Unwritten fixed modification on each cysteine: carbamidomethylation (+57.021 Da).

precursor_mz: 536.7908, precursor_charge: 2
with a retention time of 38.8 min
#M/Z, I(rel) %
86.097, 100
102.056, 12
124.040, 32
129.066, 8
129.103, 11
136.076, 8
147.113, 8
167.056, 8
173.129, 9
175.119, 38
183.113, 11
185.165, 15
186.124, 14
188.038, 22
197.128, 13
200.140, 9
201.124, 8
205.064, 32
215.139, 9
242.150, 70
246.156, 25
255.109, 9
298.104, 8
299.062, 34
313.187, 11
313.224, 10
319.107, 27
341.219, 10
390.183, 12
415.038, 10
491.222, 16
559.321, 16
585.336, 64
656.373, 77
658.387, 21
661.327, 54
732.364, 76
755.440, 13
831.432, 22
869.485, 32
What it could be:
1. GALVAGLSNDR (prob. 99%)
Modified residues: none; Formula: C44H77N15O16; Monoisotopic mass: 1071.5673 Da; Error: -0.2 ppm; Bond coverage: 6 of 10; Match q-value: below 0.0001; Protein match: Transcriptional regulator, DeoR family (Pden_4174, A1B9P4); Protein positions: 248-258; Species: Paracoccus denitrificans; Neutral mass: 1071.567 Da; Residues whose order the peaks leave open: G1-A2, G6-L7, S8-D10
Ions assigned: 86.097: L/I immonium; 732.364: y7; 242.150: b3; 661.327: y6; 175.119: y1; 831.432: y8; 491.222: y4; 183.113: int LS-H2O; 341.219: b4; 313.224: a4; 173.129: int LS-CO; 201.124: int LS; 129.066: b2
Probable second peptide in the scan: GM[Oxidation]NVAPIEAR (2+, m/z 537.27): 205.064: b2; 246.156: y2; 319.107: b3; 585.336: y5; 656.373: y6; 755.440: y7; 869.485: y8

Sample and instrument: The specimen is from Paracoccus denitrificans PD1222. Experimental condition: strain: PD1222; material: cells; time: mid-exponential phase; extract: SDS lysate, tryptic peptides (SP3). Enzymatic digestion was performed using trypsin. Mass spectrometer used: Q Exactive.